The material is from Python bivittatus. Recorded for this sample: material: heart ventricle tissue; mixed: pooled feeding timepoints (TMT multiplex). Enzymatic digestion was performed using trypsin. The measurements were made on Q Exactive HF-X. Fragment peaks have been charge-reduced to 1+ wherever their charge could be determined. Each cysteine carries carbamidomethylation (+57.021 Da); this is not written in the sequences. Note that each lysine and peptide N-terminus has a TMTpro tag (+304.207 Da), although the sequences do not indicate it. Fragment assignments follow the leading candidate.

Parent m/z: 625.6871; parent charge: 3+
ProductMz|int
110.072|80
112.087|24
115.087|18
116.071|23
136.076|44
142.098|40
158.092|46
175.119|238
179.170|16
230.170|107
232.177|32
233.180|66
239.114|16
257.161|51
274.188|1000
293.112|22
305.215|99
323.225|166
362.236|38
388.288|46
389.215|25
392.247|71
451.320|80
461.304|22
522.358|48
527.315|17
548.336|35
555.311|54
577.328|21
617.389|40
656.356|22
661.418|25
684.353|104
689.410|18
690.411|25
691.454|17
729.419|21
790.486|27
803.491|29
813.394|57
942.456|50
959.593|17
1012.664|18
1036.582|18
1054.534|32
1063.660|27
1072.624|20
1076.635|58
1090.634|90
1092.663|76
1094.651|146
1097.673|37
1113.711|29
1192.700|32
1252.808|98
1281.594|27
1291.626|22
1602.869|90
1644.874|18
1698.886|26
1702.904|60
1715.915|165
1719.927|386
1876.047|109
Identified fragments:
immonium R-NH3	112.087
immonium Y	136.076
y_1-NH3	158.092
y_1	175.119
y_2-NH3	257.161
y_2	274.188
intact tag	305.215
y_3	389.215
b_1	392.247
a_2	527.315
b_2	555.311
a_3	656.356
internal LKD	661.418
b_3	684.353
internal EQLK	803.491
b_4	813.394
b_6	1054.534
Candidate: SYEEQLKDVR
Confidence: 99%
Next best: n/a
Modified residues: only the fixed ones; Molecular formula: C70[13C]14H137N17[15N]4O26; Theoretical neutral mass: 1874.0395 Da; Error: -0.0 ppm; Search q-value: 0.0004